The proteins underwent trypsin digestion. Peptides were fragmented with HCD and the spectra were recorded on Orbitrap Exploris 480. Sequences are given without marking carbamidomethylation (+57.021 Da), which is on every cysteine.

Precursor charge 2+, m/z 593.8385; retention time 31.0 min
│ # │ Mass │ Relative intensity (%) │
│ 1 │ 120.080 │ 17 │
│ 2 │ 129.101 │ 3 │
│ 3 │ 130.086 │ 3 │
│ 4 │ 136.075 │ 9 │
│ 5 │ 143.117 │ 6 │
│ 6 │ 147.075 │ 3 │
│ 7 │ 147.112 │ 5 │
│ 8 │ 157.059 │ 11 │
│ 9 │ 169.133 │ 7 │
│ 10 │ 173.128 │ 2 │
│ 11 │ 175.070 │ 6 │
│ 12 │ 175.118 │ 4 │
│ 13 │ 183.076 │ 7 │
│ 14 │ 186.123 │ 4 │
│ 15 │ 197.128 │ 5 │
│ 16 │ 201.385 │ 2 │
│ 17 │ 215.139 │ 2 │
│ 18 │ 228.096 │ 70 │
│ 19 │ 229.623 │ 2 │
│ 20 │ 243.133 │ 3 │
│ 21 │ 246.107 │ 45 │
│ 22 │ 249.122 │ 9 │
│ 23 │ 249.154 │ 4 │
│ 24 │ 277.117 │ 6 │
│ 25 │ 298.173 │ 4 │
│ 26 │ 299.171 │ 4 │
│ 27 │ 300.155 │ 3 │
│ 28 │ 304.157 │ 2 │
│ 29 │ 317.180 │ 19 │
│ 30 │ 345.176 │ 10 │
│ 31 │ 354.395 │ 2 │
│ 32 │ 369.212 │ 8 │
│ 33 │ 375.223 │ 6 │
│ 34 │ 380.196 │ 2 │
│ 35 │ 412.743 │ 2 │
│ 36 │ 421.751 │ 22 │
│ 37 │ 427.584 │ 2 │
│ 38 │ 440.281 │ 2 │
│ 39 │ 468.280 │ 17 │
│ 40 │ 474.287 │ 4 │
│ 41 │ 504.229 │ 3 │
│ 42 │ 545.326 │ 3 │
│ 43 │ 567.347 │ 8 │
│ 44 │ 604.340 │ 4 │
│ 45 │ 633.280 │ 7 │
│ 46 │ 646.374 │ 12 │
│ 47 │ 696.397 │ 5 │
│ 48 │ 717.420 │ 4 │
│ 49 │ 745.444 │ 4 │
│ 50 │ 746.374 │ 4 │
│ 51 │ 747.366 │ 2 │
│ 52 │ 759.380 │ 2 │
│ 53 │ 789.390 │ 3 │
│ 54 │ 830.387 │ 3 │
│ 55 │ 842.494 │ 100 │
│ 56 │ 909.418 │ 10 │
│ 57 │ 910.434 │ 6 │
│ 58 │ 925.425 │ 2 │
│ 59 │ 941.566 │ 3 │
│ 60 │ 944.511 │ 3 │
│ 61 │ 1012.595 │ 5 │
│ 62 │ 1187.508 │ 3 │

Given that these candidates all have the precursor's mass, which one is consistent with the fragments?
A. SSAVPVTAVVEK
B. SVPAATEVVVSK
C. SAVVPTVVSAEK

A, sequence SSAVPVTAVVEK.

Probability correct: 99%
Fragment assignments: [(147.112, "y1"), (375.223, "y3"), (474.287, "y4"), (545.326, "y5"), (646.374, "y6"), (745.444, "y7"), (842.494, "y8"), (421.751, "y8++"), (941.566, "y9"), (1012.595, "y10"), (175.070, "b2"), (246.107, "b3"), (345.176, "b4"), (129.101, "y1-H2O"), (130.086, "y1-NH3"), (412.743, "y8-H2O++"), (157.059, "b2-H2O"), (228.096, "b3-H2O"), (147.075, "a2"), (317.180, "a4"), (169.133, "internal-VP-CO"), (197.128, "internal-VP"), (298.173, "internal-PVT"), (369.212, "internal-PVTA"), (468.280, "internal-PVTAV"), (567.347, "internal-PVTAVV")]